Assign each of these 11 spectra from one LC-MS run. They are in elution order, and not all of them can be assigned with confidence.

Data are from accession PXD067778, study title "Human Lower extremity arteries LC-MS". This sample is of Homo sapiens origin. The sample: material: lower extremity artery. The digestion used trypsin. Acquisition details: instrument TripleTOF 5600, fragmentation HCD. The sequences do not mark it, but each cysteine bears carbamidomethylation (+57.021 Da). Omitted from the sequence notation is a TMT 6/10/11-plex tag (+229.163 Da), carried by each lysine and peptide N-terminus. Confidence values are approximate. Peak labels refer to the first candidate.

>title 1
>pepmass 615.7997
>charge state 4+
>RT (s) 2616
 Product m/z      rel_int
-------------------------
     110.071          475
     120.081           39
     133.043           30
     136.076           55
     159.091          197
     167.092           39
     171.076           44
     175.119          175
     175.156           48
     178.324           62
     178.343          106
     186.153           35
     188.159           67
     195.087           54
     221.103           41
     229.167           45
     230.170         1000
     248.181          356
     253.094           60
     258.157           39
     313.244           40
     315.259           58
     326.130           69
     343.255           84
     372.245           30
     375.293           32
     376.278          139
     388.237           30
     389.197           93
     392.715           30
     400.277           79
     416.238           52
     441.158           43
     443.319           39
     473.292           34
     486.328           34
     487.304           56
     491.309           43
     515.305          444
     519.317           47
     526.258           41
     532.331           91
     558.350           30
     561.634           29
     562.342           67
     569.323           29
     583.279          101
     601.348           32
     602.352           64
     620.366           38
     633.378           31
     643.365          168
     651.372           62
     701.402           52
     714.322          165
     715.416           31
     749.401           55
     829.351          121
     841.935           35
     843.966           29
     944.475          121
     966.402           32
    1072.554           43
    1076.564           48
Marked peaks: 175.119 y1 +R; 343.255 b1 +I; 400.277 b2 +G; 515.305 b3 +D; 643.365 b4 +Q; 944.475 b6 +WD; 651.372 b7++ +K; 714.322 y6-CH4SO; 829.351 y7-CH4SO; 966.402 y8-CH4SO; 315.259 a1; 487.304 a3; 326.130 internal GHM; 110.071 immonium H; 159.091 immonium W; 230.170 whole tag
Shortlist:
#1 IGDQWDKQHDM[+15.9949]GHMMR selected as M+1 | very weak, 25%
#2 IGDQWDKQHDMGHM[+15.9949]MR selected as M+1 | very weak, 15%
#3 IGDQWDKQHDMGHMM[+15.9949]R selected as M+1 | very weak, 15%

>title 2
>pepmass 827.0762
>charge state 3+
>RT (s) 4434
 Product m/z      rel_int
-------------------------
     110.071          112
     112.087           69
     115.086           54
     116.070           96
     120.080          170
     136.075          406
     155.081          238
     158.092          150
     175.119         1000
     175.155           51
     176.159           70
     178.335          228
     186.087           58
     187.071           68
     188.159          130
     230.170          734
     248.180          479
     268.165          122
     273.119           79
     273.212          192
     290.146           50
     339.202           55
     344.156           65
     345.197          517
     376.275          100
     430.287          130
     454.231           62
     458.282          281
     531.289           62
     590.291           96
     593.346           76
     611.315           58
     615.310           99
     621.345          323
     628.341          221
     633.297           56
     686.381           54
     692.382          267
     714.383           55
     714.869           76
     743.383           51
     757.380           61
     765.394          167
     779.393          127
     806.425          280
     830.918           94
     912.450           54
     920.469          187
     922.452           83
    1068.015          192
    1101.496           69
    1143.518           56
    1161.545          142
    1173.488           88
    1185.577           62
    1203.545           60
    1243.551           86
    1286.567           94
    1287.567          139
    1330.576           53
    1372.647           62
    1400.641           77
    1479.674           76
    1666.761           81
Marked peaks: none made
Shortlist: not identified

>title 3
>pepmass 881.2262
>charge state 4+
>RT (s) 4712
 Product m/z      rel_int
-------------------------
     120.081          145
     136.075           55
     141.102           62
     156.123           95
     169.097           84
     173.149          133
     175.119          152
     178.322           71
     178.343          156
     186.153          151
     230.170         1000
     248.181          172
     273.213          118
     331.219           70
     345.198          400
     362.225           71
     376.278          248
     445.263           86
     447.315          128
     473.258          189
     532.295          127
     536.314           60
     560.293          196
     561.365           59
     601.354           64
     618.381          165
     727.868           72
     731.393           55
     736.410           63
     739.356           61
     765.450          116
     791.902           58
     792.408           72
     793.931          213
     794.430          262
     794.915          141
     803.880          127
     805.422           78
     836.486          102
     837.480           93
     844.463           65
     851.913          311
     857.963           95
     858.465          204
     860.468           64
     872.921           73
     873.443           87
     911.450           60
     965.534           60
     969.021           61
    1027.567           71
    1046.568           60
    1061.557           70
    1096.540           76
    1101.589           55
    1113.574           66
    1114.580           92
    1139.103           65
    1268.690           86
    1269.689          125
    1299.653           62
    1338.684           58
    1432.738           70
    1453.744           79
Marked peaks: 376.278 y1 +K; 447.315 y2 +A; 561.365 y3 +N; 618.381 y4 +G; 765.450 y5 +F; 836.486 y6 +A; 1268.690 y10; 345.198 b1 +D; 473.258 b2 +Q; 560.293 b3 +S; 536.314 b6++ +PGK; 736.410 b10++; 793.931 b11++ +D; 857.963 b12++ +Q; 601.354 y4-NH3; 445.263 a2; 532.295 a3; 120.081 immonium F; 230.170 whole tag; 794.430 b11++ iso1; 1269.689 y10 iso1
Shortlist:
#1 DQSPGKGTLEDQIIQANPALEAFGNAK + a sodium ion in place of a proton (+21.982 Da) (site open) | strong, 90%

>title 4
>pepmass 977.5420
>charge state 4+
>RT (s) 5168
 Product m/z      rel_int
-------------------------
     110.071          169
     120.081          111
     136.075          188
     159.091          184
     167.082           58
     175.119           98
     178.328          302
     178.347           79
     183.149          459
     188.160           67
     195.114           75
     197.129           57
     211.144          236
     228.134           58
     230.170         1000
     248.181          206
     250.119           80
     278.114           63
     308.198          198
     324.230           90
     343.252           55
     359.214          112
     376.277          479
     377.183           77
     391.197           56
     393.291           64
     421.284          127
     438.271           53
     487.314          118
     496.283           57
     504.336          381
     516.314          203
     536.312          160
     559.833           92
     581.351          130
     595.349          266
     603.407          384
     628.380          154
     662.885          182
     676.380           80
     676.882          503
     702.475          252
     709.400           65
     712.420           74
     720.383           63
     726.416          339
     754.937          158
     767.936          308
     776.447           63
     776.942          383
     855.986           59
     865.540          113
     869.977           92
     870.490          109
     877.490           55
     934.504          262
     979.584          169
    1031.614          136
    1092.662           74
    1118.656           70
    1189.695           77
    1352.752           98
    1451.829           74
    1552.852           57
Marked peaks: 376.277 y1 +K; 504.336 y2 +Q; 603.407 y3 +V; 702.475 y4 +V; 865.540 y5 +Y; 979.584 y6 +N; 1092.662 y7 +I; 359.214 b1 +E; 1031.614 b5; 516.314 b5++; 1118.656 b6 +S; 559.833 b6++; 1189.695 b7 +A; 595.349 b7++; 1352.752 b8 +Y; 676.882 b8++; 1451.829 b9 +V; 726.416 b9++; 1552.852 b10 +T; 776.942 b10++; 869.977 b11++ +W; 934.504 b12++ +E; 487.314 y2-NH3; 767.936 b10-H2O++; 183.149 internal PI-CO; 195.114 internal PP; 211.144 internal PI; 228.134 internal IN; 250.119 internal NY-CO; 278.114 internal NY; 308.198 internal PPI; 324.230 internal PII; 377.183 internal NYV; 391.197 internal INY; 421.284 internal PPII; 438.271 internal PIIN; 496.283 internal PIIDG; 536.312 internal PPIID; 136.075 immonium Y; 159.091 immonium W; 230.170 whole tag
Shortlist:
#1 EISKDSAYVTWEPPIIDGGSPIINYVVQK selected as M+1 | very strong, 99%

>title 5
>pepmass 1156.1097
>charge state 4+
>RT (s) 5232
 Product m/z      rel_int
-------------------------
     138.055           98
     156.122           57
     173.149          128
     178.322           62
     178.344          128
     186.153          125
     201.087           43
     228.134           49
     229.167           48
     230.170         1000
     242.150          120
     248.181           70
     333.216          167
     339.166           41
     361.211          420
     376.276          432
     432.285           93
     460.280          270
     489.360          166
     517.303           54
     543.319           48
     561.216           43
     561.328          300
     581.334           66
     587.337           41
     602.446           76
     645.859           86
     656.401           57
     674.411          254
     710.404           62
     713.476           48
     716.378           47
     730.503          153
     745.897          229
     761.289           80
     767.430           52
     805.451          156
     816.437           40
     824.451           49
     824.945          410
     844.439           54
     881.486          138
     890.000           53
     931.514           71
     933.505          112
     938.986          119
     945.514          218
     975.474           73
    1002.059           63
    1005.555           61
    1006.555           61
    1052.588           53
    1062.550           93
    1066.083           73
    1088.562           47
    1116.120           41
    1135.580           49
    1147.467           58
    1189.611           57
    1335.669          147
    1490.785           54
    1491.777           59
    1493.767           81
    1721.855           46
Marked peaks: 376.276 y1 +K; 489.360 y2 +I; 602.446 y3 +L; 730.503 y4 +Q; 1005.555 y6 +CD; 581.334 y7++ +R; 645.859 y8++ +E; 1490.785 y10 +AE; 745.897 y10++; 938.986 y14++; 361.211 b1 +M; 460.280 b2 +V; 561.328 b3 +T; 674.411 b4 +L; 805.451 b5 +M; 933.505 b6 +Q; 1062.550 b7 +E; 710.404 b8++ +K; 767.430 b9++ +N; 824.945 b10++ +D; 881.486 b11++ +L; 945.514 b12++ +Q; 1002.059 b13++ +L; 1066.083 b14++ +Q; 713.476 y4-NH3; 543.319 b3-H2O; 656.401 b4-H2O; 816.437 b10-NH3++; 1721.855 b27-NH3++; 333.216 a1; 432.285 a2; 201.087 internal AE; 228.134 internal QV; 242.150 internal LQ; 587.337 internal KND; 716.378 internal EKND; 230.170 whole tag; 1006.555 y6 iso1; 1491.777 y10 iso1
Shortlist:
#1 MVTLMQEKNDLQLQVQAEADSLADAEERCDQLIK selected as M+1 | very strong, 98%

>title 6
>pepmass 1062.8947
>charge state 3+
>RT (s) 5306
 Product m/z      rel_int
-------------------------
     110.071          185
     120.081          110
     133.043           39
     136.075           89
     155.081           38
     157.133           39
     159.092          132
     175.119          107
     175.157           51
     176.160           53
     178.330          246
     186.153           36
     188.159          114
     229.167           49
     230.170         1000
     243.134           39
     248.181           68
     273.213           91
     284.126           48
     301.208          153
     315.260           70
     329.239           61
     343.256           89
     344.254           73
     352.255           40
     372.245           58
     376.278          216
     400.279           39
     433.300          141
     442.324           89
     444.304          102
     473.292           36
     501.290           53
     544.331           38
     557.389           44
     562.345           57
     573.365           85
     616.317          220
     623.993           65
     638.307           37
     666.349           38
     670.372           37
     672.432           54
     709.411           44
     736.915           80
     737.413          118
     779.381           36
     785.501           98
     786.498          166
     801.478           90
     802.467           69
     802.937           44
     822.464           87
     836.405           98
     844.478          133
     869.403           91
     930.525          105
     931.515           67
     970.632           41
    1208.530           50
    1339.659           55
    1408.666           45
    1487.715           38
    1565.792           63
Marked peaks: 376.278 y1 +K; 433.300 y2 +G; 562.345 y3 +E; 709.411 y4 +F; 1565.792 y11; 301.208 b1 +A; 372.245 b2 +A; 501.290 b3 +E; 616.317 b4 +D; 779.381 b5 +Y; 836.405 b6 +G; 544.331 y3-H2O; 802.937 b11-NH3++; 273.213 a1; 344.254 a2; 473.292 a3; 120.081 immonium F; 136.075 immonium Y; 230.170 whole tag
Shortlist:
#1 AAEDYGVIKTDMFQTVDLFEGK, carrying a sodium ion in place of a proton (+21.982 Da) at an undetermined site | strong, 90%

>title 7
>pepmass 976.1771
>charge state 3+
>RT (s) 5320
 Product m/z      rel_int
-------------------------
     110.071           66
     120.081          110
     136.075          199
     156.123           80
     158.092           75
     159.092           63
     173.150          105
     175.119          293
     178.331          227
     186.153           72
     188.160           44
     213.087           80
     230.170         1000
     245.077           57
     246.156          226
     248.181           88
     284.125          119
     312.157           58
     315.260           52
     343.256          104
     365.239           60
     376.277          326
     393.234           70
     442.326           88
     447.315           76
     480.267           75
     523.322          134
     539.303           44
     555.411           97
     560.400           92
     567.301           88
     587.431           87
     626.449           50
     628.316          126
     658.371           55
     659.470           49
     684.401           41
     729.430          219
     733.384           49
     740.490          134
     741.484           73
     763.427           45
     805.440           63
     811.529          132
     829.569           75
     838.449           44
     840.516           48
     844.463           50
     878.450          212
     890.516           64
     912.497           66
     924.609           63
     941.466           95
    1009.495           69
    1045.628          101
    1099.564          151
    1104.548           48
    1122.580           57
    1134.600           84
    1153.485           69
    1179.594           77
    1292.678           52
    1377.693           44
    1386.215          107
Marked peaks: 175.119 y1 +R; 246.156 y2 +A; 729.430 y6; 844.463 y7 +D; 1104.548 y9 +ME; 941.466 y16++; 587.431 b1 +K; 829.569 b3 +LE; 1045.628 b5 +TD; 523.322 b5++; 1099.564 b15++; 158.092 y1-NH3; 811.529 b3-H2O; 230.170 whole tag
Shortlist:
#1 KLETDISQIQGEMEDIIQEAR plus a sodium ion in place of a proton (+21.982 Da), site not determined | weak, 40%

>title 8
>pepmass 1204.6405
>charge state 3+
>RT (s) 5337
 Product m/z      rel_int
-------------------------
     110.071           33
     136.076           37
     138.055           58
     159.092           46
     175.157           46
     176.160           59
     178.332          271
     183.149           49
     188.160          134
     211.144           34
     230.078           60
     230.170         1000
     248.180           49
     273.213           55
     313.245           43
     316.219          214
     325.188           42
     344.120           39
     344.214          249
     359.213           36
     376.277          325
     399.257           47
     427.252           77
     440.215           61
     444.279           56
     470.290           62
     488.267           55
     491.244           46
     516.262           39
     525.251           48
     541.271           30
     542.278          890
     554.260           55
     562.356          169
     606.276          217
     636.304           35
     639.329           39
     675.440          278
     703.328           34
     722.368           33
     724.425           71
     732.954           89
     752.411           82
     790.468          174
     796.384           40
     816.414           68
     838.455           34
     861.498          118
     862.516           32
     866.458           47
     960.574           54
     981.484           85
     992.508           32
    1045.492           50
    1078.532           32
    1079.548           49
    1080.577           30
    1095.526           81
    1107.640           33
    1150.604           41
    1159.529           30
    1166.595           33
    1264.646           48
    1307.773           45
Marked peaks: 376.277 y1 +K; 562.356 y2 +W; 675.440 y3 +L; 790.468 y4 +D; 861.498 y5 +A; 960.574 y6 +V; 1107.640 y7 +F; 732.954 y8++ +K; 344.214 b1 +N; 491.244 b2 +M[+15.9949]; 606.276 b3 +D; 703.328 b4 +P; 816.414 b5 +L; 1045.492 b7 +ND; 1159.529 b8 +N; 427.252 b2-CH4SO; 542.278 b3-CH4SO; 639.329 b4-CH4SO; 752.411 b5-CH4SO; 866.458 b6-CH4SO; 981.484 b7-CH4SO; 1095.526 b8-CH4SO; 316.219 a1; 325.188 internal PLN; 344.120 internal NDN; 440.215 internal DPLN; 554.260 internal PLNDN; 159.092 immonium W; 230.170 whole tag
Shortlist:
#1 NM[+15.9949]DPLNDNVTSLLNASSDKFVADLWK selected as M+1 | strong, 95%

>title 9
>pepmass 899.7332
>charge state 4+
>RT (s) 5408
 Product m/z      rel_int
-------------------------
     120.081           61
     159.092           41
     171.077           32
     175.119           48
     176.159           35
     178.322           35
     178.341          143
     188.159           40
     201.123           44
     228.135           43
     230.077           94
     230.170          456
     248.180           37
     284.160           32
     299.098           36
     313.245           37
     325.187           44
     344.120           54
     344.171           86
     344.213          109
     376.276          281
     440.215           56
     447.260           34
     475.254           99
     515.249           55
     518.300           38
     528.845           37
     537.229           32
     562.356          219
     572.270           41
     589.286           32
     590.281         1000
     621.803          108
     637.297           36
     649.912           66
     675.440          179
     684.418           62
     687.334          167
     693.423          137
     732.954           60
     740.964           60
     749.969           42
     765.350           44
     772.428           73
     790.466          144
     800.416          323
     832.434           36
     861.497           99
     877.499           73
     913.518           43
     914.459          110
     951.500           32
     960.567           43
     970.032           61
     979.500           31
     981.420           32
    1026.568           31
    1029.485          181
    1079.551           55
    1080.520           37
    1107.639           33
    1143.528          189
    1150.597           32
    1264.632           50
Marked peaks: 376.276 y1 +K; 562.356 y2 +W; 675.440 y3 +L; 790.466 y4 +D; 861.497 y5 +A; 960.567 y6 +V; 1107.639 y7 +F; 732.954 y8++ +K; 877.499 y11++ +SSD; 970.032 y13++ +NA; 1026.568 y14++ +L; 344.213 b1 +N; 475.254 b2 +M; 590.281 b3 +D; 687.334 b4 +P; 800.416 b5 +L; 914.459 b6 +N; 1029.485 b7 +D; 1143.528 b8 +N; 572.270 b3-H2O; 447.260 a2; 201.123 internal VT; 228.135 internal LN; 230.077 internal ND; 325.187 internal PLN; 344.120 internal NDN; 440.215 internal DPLN; 120.081 immonium F; 159.092 immonium W; 230.170 whole tag
Shortlist:
#1 NMDPLNDNVTSLLNASSDKFVADLWK selected as M+1 | very strong, 98%

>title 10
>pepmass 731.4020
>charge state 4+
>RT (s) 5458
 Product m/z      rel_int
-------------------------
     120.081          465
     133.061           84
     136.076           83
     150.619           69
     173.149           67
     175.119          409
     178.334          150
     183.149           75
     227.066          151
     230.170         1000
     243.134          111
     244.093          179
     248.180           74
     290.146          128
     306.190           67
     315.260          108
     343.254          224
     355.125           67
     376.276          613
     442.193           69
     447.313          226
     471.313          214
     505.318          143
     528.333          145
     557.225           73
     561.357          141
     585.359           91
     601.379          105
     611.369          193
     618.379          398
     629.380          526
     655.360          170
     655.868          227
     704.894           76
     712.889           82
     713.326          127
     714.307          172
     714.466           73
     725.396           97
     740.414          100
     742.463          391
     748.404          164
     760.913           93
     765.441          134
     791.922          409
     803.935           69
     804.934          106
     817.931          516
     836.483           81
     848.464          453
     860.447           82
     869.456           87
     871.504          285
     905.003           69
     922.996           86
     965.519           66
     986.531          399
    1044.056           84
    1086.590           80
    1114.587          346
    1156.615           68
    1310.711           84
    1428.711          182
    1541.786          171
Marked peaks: 376.276 y1 +K; 447.313 y2 +A; 561.357 y3 +N; 618.379 y4 +G; 765.441 y5 +F; 836.483 y6 +A; 1310.711 y10; 655.868 y10++; 712.889 y11++ +N; 748.404 y12++ +A; 791.922 y13++ +S; 848.464 y14++ +I; 905.003 y15++ +I; 343.254 b1 +I; 471.313 b2 +Q; 528.333 b3 +G; 629.380 b4 +T; 742.463 b5 +L; 871.504 b6 +E; 986.531 b7 +D; 1114.587 b8 +Q; 611.369 b4-H2O; 315.260 a1; 714.466 a5; 1086.590 a8; 243.134 internal LE; 244.093 internal DQ; 120.081 immonium F; 230.170 whole tag
Shortlist:
#1 IQGTLEDQIISANPLLEAFGNAK plus a sodium ion in place of a proton (+21.982 Da), site not determined | strong, 90%

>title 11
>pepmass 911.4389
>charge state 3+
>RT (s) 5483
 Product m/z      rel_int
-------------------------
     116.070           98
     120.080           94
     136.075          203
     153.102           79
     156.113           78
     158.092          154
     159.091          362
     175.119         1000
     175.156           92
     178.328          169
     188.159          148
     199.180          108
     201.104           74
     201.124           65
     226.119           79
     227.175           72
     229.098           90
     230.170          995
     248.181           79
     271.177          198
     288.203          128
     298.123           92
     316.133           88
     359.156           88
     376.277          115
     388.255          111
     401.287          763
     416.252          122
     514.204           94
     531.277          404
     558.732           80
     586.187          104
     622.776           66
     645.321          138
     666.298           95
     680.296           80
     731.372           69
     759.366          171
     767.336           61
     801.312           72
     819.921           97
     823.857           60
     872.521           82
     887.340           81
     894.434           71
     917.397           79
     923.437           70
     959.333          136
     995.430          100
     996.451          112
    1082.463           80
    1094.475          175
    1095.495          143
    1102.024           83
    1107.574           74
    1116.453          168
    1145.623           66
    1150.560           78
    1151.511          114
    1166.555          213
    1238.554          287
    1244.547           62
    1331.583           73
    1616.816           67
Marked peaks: none made
Shortlist: no reliable match